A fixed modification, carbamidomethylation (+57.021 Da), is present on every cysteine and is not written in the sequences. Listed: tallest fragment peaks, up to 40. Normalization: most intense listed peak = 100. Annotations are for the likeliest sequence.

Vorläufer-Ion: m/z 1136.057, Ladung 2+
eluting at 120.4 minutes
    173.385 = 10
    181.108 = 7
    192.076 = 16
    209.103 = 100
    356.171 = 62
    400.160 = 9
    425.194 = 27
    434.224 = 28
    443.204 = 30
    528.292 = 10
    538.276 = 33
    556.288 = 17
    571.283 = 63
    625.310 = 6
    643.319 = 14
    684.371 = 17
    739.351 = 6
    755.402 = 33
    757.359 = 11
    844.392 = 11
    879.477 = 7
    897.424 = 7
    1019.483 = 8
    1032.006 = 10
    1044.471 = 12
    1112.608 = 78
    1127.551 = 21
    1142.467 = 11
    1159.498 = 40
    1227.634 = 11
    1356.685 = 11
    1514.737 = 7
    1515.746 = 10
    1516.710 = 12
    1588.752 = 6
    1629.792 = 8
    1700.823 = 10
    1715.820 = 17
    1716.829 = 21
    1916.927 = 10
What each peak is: 181.108 -> a2 | 209.103 -> b2 | 356.171 -> b3 | 425.194 -> b4-18 | 434.224 -> y4 | 443.204 -> b4 | 528.292 -> a5 | 538.276 -> b5-18 | 556.288 -> b5 | 571.283 -> y5 | 625.310 -> b6-18 | 643.319 -> b6 | 684.371 -> y6 | 739.351 -> b7-18 | 755.402 -> y7 | 757.359 -> b7 | 844.392 -> b8 | 897.424 -> b9-18 | 1019.483 -> b19^2+ | 1032.006 -> y19^2+ | 1044.471 -> b10 | 1112.608 -> y10 | 1127.551 -> parent-17^2+ | 1142.467 -> b11-17 | 1159.498 -> b11 | 1227.634 -> y11 | 1356.685 -> y12 | 1514.737 -> y14 | 1515.746 -> y14 iso1 | 1516.710 -> b14 | 1700.823 -> b16 | 1715.820 -> y16 | 1716.829 -> y16 iso1
Sequence: AHFSISNSAEDPFIAIHAESK 0.99
PTMs: none
Calculated monoisotopic mass: 2270.0968 Da
Share of listed intensity explained: 92%
Backbone bonds with an ion: 15 of 20
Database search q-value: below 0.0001
Observed mass: 2270.099 Da
Order taken from the database: A1-H2, P12-I14, A18-E19, S20-K21

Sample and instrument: Label-free metaproteomics of stool microbes from healthy volunteers and ulcerative colitis patients, run in parallel with 16S rRNA sequencing, to find proteins differing between the groups. A subset of samples was also enriched with a biotinylated fluorophosphonate probe to profile active serine hydrolases. Conditions of this sample: organism: human gut microbiota; material: fecal microbes (stool). For digestion, trypsin was used. Fragment spectra were generated by HCD and measured on Orbitrap Fusion.